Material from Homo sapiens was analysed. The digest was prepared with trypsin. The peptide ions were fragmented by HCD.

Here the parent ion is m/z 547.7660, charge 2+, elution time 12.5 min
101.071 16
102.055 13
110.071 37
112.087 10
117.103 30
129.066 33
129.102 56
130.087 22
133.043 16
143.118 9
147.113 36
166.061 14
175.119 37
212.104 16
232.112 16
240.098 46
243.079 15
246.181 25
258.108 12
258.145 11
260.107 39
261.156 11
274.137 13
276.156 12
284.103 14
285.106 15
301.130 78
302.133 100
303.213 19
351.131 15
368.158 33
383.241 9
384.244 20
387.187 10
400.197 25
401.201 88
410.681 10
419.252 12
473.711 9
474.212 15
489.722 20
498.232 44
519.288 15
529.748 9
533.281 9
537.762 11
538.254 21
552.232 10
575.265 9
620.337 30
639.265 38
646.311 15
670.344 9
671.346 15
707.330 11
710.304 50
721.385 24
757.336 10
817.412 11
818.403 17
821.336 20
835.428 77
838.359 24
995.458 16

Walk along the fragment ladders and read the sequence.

Given a precursor m/z of 547.7660 and a charge of 2+, the neutral mass equals 1093.517 Da.

y series (read from the C-terminus; start 19.018, water plus a proton):
y1 147.113: +128.095 = K
y2 303.213: +156.100 = R
y4 519.288: +216.075 = perhaps D + T, or E + S (order unknown)
y5 620.337: +101.049 = T
y6 721.385: +101.048 = T
y7 835.428: +114.043 = N
y8 995.458: +160.030 = C(+57.02)
MH+ exceeds the last y ion by 99.07, corresponding to V

Sequence with mass gaps: VC[Carbamidomethyl]NTT[216.075 Da]RK.

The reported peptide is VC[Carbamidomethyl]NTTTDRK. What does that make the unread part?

TD weighs 216.075, for the gap of 216.075.
The whole peptide comes to 1093.519 Da, against 1093.517 measured.

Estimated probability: 99%
Fragment matches:
  112.087 Imm-R-NH3
  129.102 y1-H2O
  130.087 y1-NH3
  133.043 Imm-C(cam)
  147.113 y1
  232.112 a2
  260.107 b2
  303.213 y2
  489.722 y8-NH3++
  498.232 y8++
  519.288 y4
  620.337 y5
  721.385 y6
  817.412 y7-H2O
  818.403 y7-NH3
  835.428 y7
  995.458 y8